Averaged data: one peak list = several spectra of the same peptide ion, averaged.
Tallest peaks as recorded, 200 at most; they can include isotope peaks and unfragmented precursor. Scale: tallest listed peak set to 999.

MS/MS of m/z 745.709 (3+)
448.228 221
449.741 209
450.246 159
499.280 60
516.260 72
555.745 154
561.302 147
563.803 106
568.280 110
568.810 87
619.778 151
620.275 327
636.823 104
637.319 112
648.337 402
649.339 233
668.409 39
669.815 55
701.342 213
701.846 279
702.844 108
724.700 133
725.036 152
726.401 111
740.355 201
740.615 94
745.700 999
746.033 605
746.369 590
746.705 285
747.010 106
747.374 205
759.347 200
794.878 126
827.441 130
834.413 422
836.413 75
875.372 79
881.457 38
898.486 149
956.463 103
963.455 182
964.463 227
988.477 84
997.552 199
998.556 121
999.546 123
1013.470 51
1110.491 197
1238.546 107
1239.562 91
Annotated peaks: 448.228 is y3 +WSR, 561.302 is y4 +L, 648.337 is y5 +S, 834.413 is y6 +W, 963.455 is y7 +E, 1110.491 is y8 +M(+15.99), 555.745 is y8++, 1238.546 is y9 +Q, 619.778 is y9++, 516.260 is b5, 726.401 is b7 +PI, 827.441 is b8 +T, 898.486 is b9 +A, 449.741 is b9++, 997.552 is b10 +V, 499.280 is b10++, 636.823 is b12++ +QM(+15.99), 701.342 is b13++ +E, 745.700 is precursor+++, 450.246 is b9++ 13C, 637.319 is b12++ 13C, 649.339 is y5 13C, 701.846 is b13++ 13C, 746.033 is precursor+++ 13C, 746.369 is precursor+++ 13C2, 746.705 is precursor+++ 13C3, 998.556 is b10 13C, 999.546 is b10 13C2, 1239.562 is y9 13C
Peptide: AHAVHPITAVQM(+15.99)EWSLWSR
Chance of being right: 99%
PTMs: oxidation on M12
Chemical formula: C101H151N29O27S
Bonds covered: 11 of 18

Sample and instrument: The sample was sourced from Zea mays. Fragmentation was carried out by CID.